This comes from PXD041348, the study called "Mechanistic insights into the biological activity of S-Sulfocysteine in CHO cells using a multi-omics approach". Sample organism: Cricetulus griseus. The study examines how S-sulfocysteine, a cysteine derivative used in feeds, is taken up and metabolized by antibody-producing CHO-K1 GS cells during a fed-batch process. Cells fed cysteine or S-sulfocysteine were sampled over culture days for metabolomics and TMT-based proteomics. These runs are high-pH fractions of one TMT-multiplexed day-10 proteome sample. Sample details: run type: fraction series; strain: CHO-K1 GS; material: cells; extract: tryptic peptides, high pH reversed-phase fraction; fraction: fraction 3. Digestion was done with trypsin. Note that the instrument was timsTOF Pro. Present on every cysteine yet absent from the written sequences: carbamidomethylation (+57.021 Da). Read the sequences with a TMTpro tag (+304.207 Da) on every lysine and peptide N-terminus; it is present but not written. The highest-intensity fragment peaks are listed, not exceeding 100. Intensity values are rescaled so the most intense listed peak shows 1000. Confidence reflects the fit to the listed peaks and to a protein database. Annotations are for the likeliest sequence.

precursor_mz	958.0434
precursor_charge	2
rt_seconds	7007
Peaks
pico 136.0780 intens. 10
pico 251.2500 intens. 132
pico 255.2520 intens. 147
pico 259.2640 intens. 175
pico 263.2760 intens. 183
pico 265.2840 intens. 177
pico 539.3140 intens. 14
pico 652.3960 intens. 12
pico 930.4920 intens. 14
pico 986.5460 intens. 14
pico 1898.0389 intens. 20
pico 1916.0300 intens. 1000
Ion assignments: Y immonium at 136.0780
Match: AAEEVGYPVMIK, tentative, 60%
Observed mass: 1914.072 Da